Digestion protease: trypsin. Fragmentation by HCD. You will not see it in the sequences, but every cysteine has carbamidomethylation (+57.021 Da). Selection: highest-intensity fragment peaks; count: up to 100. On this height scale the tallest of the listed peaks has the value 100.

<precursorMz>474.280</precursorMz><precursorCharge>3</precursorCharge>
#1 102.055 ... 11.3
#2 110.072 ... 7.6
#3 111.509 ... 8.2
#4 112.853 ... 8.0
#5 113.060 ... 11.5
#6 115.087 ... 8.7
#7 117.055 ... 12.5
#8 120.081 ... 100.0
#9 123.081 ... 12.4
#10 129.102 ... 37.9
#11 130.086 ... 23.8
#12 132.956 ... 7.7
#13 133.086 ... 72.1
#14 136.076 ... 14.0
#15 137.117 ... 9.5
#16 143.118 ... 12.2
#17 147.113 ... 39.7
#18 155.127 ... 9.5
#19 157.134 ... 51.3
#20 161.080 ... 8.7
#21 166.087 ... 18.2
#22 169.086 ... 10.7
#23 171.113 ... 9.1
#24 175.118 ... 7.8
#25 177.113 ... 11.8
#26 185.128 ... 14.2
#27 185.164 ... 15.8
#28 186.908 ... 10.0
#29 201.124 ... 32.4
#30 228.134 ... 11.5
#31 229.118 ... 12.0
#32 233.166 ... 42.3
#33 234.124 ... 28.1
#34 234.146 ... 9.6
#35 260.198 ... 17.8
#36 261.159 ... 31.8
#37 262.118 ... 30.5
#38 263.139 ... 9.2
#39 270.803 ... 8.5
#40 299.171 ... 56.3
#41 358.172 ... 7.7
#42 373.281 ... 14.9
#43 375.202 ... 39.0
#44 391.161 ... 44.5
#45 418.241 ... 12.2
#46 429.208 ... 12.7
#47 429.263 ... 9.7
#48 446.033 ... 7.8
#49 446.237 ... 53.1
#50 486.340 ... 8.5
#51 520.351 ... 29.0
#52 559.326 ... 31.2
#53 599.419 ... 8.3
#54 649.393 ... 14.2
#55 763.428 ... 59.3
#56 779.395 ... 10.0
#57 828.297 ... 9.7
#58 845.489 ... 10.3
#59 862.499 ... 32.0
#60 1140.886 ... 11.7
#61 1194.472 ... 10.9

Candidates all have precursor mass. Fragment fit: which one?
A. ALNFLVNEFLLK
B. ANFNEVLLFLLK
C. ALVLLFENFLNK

A, ALNFLVNEFLLK.

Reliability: firm
Peak labels: 147.113 (y1); 260.198 (y2); 373.281 (y3); 520.351 (y4); 649.393 (y5); 763.428 (y6); 862.499 (y7); 185.128 (b2); 299.171 (b3); 446.237 (b4); 559.326 (b5); 129.102 (y1-H2O); 130.086 (y1-NH3); 845.489 (y7-NH3); 429.208 (b4-NH3); 157.134 (a2); 228.134 (int(LN)); 233.166 (int(FL-CO)); 234.124 (int(NF-CO)); 261.159 (int(FL)); 262.118 (int(NF)); 375.202 (int(LNF)); 391.161 (int(NEF)); 102.055 (imm. E); 120.081 (imm. F)